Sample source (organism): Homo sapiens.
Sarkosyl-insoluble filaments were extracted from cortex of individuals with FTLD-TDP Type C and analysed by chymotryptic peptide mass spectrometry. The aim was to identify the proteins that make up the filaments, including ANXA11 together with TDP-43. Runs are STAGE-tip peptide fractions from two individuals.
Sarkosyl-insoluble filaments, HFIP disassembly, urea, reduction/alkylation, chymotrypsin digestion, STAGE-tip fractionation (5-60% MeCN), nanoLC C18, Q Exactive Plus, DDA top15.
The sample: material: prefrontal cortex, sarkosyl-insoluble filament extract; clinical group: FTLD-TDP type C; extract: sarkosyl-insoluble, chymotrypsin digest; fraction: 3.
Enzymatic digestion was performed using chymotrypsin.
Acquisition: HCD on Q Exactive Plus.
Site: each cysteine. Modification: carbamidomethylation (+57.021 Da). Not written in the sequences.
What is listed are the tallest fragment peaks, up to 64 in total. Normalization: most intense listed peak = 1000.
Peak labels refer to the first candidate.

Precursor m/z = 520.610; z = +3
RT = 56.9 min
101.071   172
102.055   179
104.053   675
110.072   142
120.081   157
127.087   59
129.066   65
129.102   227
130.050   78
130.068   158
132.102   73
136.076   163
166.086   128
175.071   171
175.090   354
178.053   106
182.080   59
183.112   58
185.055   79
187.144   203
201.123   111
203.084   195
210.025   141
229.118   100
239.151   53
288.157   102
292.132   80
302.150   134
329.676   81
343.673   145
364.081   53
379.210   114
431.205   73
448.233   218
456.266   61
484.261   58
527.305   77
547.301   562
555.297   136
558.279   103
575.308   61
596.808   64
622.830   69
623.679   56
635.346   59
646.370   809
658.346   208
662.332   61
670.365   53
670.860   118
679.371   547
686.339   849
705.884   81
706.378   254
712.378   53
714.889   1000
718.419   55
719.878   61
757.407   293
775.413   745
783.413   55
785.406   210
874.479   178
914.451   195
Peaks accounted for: 132.102 is y1; 292.132 is y2; 448.233 is y3; 547.301 is y4; 646.370 is y5; 775.413 is y6; 874.479 is y7; 679.371 is y12++; 714.889 is y13++; 203.084 is b2; 558.279 is b6; 686.339 is b7; 343.673 is b7++; 785.406 is b8; 914.451 is b9; 431.205 is y3-NH3; 757.407 is y6-H2O; 635.346 is y11-NH3++; 670.365 is y12-H2O++; 670.860 is y12-NH3++; 705.884 is y13-H2O++; 706.378 is y13-NH3++; 175.090 is a2; 658.346 is a7; 129.066 is int. AG; 201.123 is int. VE-CO; 229.118 is int. VE; 101.071 is immonium Q; 102.055 is immonium E; 104.053 is immonium M
Peptide: MAARAGQVEVVRCL
Estimated probability: 0.99
Monoisotopic mass: 1558.8072 Da; Matched intensity: 72%; Cleavages seen: 10 of 13; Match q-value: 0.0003; Observed mass: 1558.808 Da